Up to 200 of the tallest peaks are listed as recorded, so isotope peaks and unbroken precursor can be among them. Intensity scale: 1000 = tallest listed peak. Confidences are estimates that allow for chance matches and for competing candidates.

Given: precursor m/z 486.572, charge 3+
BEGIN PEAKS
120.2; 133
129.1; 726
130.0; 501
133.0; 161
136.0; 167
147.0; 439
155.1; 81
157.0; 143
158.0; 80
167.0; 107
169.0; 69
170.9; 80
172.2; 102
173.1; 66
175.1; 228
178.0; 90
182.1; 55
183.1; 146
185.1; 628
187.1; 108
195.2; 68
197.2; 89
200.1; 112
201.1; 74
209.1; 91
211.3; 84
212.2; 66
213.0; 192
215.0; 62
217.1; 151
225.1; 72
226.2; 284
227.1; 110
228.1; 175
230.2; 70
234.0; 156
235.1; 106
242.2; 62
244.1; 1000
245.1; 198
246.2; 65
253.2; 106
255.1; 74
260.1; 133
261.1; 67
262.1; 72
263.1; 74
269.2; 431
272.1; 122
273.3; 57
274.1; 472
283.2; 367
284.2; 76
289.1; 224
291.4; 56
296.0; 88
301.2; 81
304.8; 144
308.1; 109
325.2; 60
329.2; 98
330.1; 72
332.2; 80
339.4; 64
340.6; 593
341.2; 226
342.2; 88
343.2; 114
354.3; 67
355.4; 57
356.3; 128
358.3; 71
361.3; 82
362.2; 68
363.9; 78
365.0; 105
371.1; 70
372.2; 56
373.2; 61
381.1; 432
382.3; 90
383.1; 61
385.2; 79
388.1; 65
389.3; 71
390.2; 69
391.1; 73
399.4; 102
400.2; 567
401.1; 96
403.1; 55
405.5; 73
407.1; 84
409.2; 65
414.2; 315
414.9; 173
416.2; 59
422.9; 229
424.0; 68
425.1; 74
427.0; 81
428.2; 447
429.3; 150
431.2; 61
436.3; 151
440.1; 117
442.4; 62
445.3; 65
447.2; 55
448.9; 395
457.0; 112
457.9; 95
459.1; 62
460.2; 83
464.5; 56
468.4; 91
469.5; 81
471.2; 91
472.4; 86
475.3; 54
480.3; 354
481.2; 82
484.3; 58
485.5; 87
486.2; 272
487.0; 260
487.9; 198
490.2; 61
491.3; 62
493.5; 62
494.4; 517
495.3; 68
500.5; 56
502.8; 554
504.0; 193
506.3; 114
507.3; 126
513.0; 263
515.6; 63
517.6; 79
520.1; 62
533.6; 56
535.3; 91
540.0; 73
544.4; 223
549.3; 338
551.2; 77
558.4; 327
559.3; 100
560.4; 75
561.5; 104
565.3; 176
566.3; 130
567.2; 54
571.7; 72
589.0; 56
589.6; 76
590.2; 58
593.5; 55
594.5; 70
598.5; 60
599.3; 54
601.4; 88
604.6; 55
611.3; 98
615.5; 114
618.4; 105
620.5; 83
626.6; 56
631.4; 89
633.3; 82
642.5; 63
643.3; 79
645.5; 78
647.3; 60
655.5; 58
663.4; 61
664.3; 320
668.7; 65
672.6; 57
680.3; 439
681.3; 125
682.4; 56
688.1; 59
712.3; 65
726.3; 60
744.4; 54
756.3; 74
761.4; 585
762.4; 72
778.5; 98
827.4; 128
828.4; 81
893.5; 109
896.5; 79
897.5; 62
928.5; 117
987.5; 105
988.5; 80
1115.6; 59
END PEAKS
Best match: DRGVHDFC[Carbamidomethyl]QVPK
P(correct): 99%
Elemental formula: C62H96N20O19S
Theoretical neutral mass: 1456.6881 Da
Intensity explained: 28%
Observed mass: 1456.694 Da
Cleavage: one end was not made by the enzyme
Ion assignments:
y1	147.0
y2	244.1
y3	343.2
y4	471.2
y5	631.4
y6	778.5
y7	893.5
b2	272.1
b3	329.2
b4	428.2
b5²⁺	283.2
b6	680.3
b6²⁺	340.6
b7	827.4
b7²⁺	414.2
b8	987.5
b8²⁺	494.4
b9	1115.6
b9²⁺	558.4
y1-H2O	129.1
y2-H2O	226.2
b9-H2O²⁺	549.3
a3	301.2
b5 or y9²⁺	565.3
imm. F	120.2
b4+i	429.3
b6+i	681.3
b7+i	828.4
b8+i	988.5

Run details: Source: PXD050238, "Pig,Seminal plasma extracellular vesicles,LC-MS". Origin (species): Sus scrofa domesticus. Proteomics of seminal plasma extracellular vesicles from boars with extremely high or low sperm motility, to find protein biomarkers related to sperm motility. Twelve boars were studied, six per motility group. Sample details: strain: Yorkshire; material: seminal plasma extracellular vesicles; extract: ultracentrifugation-isolated vesicles, urea lysis, FASP trypsin digest. Digestion was done with trypsin. Acquisition: HCD on Orbitrap Fusion. The fragment scans are low resolution (about ±0.5 m/z).